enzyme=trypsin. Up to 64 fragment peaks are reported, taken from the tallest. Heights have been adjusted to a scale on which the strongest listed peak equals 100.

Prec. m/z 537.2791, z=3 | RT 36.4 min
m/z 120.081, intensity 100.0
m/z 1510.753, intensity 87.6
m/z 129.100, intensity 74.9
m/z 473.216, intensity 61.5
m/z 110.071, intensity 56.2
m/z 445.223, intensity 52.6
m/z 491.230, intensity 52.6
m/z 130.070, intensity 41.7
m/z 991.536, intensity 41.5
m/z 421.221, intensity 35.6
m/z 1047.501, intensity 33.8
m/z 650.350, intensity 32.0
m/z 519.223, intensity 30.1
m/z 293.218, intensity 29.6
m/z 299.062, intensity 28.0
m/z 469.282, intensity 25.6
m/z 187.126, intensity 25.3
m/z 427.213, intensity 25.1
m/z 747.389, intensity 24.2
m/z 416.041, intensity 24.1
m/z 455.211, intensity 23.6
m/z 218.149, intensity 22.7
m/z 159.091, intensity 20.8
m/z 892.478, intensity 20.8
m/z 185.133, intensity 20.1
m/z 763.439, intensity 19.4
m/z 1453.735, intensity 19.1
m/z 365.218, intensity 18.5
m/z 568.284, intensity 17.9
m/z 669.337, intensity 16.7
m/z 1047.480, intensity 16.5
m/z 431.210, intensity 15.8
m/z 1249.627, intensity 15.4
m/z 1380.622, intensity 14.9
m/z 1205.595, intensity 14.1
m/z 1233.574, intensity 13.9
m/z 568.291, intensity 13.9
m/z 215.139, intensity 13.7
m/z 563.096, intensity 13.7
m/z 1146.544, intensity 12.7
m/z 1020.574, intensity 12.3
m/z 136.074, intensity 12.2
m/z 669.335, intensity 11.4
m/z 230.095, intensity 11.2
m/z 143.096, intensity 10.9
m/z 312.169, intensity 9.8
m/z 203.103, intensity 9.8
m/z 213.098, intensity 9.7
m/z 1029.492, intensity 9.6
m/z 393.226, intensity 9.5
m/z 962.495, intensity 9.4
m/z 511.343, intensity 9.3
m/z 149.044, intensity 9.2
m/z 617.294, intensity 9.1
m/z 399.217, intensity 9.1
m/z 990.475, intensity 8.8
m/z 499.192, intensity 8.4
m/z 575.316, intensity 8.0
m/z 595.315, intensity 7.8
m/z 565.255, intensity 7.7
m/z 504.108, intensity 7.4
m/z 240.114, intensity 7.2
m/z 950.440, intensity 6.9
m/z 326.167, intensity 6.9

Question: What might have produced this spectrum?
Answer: VGGFNDKEIGEVFAK, near certain

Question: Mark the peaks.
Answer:
120.081 → imm F
218.149 → y2
365.218 → y3
575.316 → y5-H2O
650.350 → y6
763.439 → y7
892.478 → y8
1020.574 → y9
1146.544 → b11
1453.735 → y13
1510.753 → y14

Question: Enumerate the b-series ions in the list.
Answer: b11.